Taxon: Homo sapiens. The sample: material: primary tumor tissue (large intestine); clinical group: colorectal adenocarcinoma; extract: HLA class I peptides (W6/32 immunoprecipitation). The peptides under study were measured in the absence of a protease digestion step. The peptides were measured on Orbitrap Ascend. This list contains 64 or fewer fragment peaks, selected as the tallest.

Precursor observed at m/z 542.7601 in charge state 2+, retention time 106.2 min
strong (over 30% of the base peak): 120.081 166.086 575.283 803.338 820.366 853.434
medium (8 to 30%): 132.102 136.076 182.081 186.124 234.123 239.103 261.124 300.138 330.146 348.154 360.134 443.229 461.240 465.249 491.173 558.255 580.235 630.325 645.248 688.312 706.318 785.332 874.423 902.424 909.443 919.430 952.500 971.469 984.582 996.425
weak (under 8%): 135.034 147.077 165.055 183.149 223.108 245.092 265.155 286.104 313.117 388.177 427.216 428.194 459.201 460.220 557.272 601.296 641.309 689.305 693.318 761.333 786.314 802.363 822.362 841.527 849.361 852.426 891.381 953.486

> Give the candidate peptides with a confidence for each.
- PYSINMNVF 99%

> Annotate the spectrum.
120.081 imm. F; 136.076 imm. Y; 166.086 y1; 261.124 b2; 265.155 y2; 330.146 b3-H2O; 348.154 b3; 360.134 NMN internal; 443.229 b4-H2O; 459.201 NMNV internal; 461.240 b4; 557.272 b5-H2O; 558.255 b5-NH3; 575.283 b5; 688.312 b6-H2O; 706.318 b6; 802.363 b7-H2O; 803.338 b7-NH3; 820.366 b7; 919.430 b8

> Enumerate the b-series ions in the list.
b2, b3, b4, b5, b6, b7 and b8.

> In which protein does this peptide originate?
Krueppel-like factor 5 (KLF5, Q13887), residues 131 to 139.

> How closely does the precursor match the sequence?
The error is -0.2 ppm relative to the theoretical m/z of 542.7602.

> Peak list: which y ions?
y1 and y2.